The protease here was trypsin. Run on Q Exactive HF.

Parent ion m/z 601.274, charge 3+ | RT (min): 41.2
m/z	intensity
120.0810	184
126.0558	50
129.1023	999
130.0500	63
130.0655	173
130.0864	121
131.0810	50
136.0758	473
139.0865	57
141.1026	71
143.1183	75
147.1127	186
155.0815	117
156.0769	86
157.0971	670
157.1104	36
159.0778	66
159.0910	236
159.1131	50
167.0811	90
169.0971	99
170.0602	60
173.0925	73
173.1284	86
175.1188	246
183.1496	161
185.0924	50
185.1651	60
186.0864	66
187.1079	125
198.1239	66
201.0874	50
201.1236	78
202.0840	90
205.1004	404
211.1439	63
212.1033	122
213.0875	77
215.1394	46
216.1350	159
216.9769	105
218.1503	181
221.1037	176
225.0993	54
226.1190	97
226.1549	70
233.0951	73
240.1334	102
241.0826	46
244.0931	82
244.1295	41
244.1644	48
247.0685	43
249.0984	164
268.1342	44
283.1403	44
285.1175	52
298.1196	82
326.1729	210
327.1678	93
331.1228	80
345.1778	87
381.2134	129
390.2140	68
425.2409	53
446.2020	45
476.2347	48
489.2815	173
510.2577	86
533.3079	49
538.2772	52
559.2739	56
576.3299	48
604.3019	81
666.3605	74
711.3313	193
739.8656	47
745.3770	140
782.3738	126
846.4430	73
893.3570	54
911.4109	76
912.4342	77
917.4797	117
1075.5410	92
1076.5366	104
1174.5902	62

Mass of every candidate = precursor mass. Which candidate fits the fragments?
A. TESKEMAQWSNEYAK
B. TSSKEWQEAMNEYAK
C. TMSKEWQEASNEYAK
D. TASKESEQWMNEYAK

Choose C, TMSKEWQEASNEYAK.

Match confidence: 0.99
Peak identities: 129.10 = y1-H2O | 136.08 = imm Y | 205.10 = a2 | 159.09 = imm W | 711.33 = y6 | 147.11 = y1 | 218.15 = y2 | 381.21 = y3 | 782.37 = y7 | 130.09 = y1-NH3 | 327.17 = internal SKE-H2O | 345.18 = internal SKE | 510.26 = y4 | 331.12 = internal SNE | 201.12 = y2-NH3 | 911.41 = y8 | 233.10 = b2 | 446.20 = b7^2+
Probably mixed in: VSNPLDVSAANKDVSGAR, charge 3, m/z 600.65; its peaks: 175.12 = y1 | 187.11 = b2 | 489.28 = y5 | 604.30 = y6 | 846.44 = y8 | 917.48 = y9